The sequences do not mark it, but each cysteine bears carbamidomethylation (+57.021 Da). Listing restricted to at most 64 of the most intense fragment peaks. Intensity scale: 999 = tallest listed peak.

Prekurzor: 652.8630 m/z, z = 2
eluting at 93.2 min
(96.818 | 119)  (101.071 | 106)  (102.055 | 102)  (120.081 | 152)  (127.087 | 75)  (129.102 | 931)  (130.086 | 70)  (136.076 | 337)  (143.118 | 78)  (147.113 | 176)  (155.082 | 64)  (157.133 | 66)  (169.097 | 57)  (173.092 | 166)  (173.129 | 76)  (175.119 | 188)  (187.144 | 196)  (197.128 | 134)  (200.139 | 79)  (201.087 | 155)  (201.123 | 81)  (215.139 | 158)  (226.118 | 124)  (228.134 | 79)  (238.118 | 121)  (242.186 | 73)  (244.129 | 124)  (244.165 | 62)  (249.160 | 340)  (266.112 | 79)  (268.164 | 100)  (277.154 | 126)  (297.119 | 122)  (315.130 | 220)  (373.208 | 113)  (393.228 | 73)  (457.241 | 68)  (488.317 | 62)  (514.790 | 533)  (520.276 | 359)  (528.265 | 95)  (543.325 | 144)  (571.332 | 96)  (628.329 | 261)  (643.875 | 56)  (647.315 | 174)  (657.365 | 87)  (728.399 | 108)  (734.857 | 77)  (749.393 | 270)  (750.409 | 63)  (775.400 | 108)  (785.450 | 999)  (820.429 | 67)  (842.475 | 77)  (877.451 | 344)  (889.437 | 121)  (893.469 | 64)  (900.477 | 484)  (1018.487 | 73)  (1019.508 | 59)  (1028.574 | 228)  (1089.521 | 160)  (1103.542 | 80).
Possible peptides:
1. YLKDPAEVTIR 0.99
PTMs: none
Molecular formula: C59H97N15O18
Monoisotopic mass: 1303.7136 Da
Explained intensity: 37%
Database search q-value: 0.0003
Observed mass: 1303.711 Da
Peak annotations:
* 102.06 = Imm-E
* 136.08 = Imm-Y
* 175.12 = y1
* 249.16 = a2
* 277.15 = b2
* 393.23 = y7^2
* 488.32 = y4
* 514.79 = y9^2
* 520.28 = b4
* 571.33 = y10^2
* 785.45 = y7
* 900.48 = y8
* 1028.57 = y9

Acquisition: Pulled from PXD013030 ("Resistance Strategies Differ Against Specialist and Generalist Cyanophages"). Recorded for this sample: organism: Synechococcus; treatment: cyanophage infection. Digestion enzyme: trypsin. Mass spectrometer: Q Exactive. Fragmentation method: HCD.